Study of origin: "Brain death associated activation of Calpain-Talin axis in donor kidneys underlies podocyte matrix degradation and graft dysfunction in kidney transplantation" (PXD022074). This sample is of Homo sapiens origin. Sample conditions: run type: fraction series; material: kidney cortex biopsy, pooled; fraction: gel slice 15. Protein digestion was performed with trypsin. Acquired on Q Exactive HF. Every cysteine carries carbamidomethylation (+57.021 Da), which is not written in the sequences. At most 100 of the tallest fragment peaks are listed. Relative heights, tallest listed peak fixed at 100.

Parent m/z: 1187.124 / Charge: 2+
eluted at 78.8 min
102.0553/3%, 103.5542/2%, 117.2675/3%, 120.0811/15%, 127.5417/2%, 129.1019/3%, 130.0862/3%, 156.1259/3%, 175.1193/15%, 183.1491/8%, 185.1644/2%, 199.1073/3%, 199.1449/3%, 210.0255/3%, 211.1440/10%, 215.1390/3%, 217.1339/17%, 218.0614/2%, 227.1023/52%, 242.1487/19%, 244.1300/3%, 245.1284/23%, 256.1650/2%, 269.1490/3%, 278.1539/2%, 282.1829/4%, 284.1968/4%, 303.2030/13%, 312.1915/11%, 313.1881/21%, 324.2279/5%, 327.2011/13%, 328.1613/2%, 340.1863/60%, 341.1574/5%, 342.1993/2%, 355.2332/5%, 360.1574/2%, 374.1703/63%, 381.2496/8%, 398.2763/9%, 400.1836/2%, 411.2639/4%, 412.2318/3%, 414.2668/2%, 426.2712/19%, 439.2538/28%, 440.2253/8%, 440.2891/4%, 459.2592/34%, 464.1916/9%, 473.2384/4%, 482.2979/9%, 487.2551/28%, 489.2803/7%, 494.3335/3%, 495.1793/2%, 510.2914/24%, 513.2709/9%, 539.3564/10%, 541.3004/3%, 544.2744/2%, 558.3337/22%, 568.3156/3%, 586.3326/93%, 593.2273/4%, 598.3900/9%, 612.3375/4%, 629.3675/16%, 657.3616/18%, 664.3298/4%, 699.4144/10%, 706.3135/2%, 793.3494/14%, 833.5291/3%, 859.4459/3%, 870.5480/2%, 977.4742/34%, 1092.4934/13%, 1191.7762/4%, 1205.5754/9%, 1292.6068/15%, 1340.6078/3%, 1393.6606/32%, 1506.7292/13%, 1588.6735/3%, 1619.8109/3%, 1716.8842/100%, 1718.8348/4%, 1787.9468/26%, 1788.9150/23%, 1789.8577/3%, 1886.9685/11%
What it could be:
  FPEIVAPLLTSIDAISLECER 99%
PTMs: only the fixed ones | Calculated monoisotopic mass: 2372.2297 Da | Share of listed intensity explained: 72% | Cleavages seen: 17 of 20 | Taxon: Homo sapiens | Observed mass: 2372.233 Da
Fragment assignments:
175.1193  y1
464.1916  y3
593.2273  y4
706.3135  y5
793.3494  y6
977.4742  y8
1092.4934  y9
1205.5754  y10
1292.6068  y11
1393.6606  y12
1506.7292  y13
1619.8109  y14
1716.8842  y15
1787.9468  y16
1886.9685  y17
245.1284  b2
374.1703  b3
487.2551  b4
586.3326  b5
657.3616  b6
568.3156  b5-H2O
217.1339  a2
459.2592  a4
629.3675  a6
183.1491  int PL-CO
199.1073  int PE-CO
211.1440  int PL
215.1390  int LT
227.1023  int PE
282.1829  int APL
284.1968  int IVA
324.2279  int PLL
340.1863  int PEI
342.1993  int EIV
381.2496  int IVAP
439.2538  int PEIV
510.2914  int PEIVA
102.0553  immonium E
120.0811  immonium F